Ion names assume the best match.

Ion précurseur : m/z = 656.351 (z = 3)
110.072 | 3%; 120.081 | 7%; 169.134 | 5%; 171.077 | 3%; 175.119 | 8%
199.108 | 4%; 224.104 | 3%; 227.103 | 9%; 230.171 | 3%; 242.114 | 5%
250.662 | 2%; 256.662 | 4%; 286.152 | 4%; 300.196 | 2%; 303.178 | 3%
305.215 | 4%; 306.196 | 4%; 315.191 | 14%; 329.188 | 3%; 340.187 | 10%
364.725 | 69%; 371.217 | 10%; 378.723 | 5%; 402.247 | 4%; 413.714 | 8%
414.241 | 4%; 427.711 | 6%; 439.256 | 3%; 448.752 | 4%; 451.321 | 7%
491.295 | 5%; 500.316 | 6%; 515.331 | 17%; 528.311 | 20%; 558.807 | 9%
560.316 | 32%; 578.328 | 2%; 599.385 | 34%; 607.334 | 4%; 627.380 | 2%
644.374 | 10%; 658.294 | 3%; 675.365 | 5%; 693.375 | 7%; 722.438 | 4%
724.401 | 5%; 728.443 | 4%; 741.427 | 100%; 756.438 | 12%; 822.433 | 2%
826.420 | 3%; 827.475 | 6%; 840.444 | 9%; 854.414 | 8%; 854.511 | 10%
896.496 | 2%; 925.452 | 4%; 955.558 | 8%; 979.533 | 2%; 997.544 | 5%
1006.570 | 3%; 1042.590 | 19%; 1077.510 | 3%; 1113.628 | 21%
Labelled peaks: y1 = 175.119 | internal PE-28 = 199.108 | internal PE = 227.103 | y2-17 = 286.152 | y2 = 303.178 | cleaved tag = 305.215 | internal LPE = 340.187 | y6(2+) = 371.217 | y3 = 402.247 | internal PELV = 439.256 | b1 = 491.295 | y4 = 515.331 | b2-98 = 560.316 | y5 = 644.374 | b2 = 658.294 | y6-17 = 724.401 | y6 = 741.427 | b4-98 = 756.438 | a4 = 826.420 | b5-98 = 827.475 | b4 = 854.414 | y7 = 854.511 | b5 = 925.452 | y8 = 955.558 | y9 = 1042.590 | y10 = 1113.628
Best match: (tmtpro)-WS(ph)PVASTLPELVQR
Assignment confidence: 0.99
Modifications: a TMTpro tag on the N-terminus and phosphorylation on S2; Matched intensity: 53%; Backbone bonds with an ion: 12 of 13; Organism: Mus musculus; Residues the ladder does not order: P3-V4

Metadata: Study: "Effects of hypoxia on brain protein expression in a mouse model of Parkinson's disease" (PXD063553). The sample analysed here came from Mus musculus. The sample: strain: C57BL/6J; material: substantia nigra; extract: phosphopeptide enrichment (Fe-NTA); method: TMTpro multiplex, Orbitrap LC-MS/MS; mixed conditions: alpha-synuclein monomer or preformed fibril injection, normoxia (21% oxygen) or hypoxia (11% oxygen). The protein sample was treated with trypsin for digestion. Frag. method: HCD.